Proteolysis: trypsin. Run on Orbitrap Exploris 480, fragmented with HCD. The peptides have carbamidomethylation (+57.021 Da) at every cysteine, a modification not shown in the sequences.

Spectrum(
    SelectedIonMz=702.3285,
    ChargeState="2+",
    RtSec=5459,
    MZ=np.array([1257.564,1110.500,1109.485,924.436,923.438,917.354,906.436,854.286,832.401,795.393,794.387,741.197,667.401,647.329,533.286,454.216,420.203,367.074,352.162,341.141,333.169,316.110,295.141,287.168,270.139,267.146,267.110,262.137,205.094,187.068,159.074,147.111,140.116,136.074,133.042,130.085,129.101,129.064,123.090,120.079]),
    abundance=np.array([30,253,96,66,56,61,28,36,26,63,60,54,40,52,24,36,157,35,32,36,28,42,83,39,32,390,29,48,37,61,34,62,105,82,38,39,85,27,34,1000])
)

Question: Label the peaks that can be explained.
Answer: 120.079 [Imm-F], 267.146 [a2+], 420.203 [y4+], 129.101 [y1-H2O+], 295.141 [b2+], 147.111 [y1+], 187.068 [int. GE], 794.387 [y7+], 923.438 [y8+], 647.329 [y6+], 262.137 [y2+], 316.110 [int. GEE], 130.085 [y1-NH3+], 205.094 [int. FG], 159.074 [int. SA], 352.162 [b3+], 333.169 [y3+], 533.286 [y5+]

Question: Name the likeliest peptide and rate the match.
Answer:
- FFGEEFNISADK (99%)

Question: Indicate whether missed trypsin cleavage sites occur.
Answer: None.

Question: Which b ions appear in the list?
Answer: b2 and b3.

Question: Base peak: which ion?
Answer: m/z 120.079, ion Imm-F, the immonium ion of phenylalanine.